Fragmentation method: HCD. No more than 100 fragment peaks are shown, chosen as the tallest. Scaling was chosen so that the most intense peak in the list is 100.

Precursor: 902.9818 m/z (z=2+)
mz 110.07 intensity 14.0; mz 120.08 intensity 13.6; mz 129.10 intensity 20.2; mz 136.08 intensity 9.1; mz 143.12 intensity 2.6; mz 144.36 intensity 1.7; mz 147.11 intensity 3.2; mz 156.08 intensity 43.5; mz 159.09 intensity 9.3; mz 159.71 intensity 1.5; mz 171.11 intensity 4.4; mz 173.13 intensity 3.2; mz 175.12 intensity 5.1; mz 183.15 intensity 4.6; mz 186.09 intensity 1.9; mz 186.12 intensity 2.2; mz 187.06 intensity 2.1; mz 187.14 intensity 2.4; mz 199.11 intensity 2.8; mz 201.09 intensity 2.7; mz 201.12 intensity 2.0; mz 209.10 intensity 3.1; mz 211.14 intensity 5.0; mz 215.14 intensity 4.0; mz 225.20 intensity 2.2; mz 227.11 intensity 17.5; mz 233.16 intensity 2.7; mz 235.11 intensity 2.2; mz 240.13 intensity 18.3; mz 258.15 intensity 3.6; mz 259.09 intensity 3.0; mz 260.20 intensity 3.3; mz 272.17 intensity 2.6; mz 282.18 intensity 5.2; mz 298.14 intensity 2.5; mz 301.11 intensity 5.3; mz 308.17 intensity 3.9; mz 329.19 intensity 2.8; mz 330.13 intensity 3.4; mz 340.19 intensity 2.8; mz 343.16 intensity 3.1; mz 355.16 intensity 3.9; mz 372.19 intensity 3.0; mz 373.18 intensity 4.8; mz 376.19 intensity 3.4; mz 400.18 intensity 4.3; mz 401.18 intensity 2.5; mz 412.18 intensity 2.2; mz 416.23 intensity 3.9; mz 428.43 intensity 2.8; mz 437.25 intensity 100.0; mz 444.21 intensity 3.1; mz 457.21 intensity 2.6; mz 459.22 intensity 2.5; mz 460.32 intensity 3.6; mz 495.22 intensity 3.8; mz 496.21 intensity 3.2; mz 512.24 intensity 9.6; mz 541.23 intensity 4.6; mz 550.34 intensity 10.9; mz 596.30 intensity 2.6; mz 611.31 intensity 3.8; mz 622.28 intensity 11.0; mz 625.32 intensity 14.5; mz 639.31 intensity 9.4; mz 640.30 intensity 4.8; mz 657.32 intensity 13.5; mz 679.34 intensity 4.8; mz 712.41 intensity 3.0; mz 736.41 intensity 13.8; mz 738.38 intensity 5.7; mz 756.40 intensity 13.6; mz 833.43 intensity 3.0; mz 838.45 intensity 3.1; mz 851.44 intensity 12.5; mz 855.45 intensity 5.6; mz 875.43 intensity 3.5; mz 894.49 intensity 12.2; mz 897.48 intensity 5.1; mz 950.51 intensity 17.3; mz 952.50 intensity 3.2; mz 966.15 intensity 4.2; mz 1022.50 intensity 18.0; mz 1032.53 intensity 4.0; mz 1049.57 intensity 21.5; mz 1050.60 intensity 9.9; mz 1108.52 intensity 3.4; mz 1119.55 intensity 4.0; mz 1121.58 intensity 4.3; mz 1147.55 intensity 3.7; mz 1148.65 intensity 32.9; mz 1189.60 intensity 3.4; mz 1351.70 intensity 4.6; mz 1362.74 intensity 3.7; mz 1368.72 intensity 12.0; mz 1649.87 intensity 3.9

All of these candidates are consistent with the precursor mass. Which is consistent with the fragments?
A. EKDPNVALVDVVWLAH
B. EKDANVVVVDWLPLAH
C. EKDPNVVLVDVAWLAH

It's B: EKDANVVVVDWLPLAH.

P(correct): 0.99
What each peak is: 437.25 [y4], 156.08 [y1], 1148.65 [y10], 1049.57 [y9], 240.13 [b2-H2O], 227.11 [y2], 950.51 [y8], 110.07 [imm. H], 736.41 [y6], 756.40 [b7], 657.32 [b6], 851.44 [y7], 894.49 [parent-NH3++], 1368.72 [b12], 550.34 [y5], 639.31 [b6-H2O], 159.09 [imm. W], 738.38 [b7-H2O], 855.45 [b8], 301.11 [int DAN], 282.18 [int PLA], 211.14 [int LP], 640.30 [b6-NH3], 373.18 [b3], 183.15 [int LP-CO], 541.23 [b5-NH3], 1351.70 [b12-NH3], 400.18 [int DANV], 355.16 [b3-H2O], 1649.87 [b15], 258.15 [b2], 444.21 [b4], 838.45 [y15++], 209.10 [y2-H2O], 833.43 [y7-H2O], 340.19 [y3], 401.18 [int VDW], 186.09 [int AN]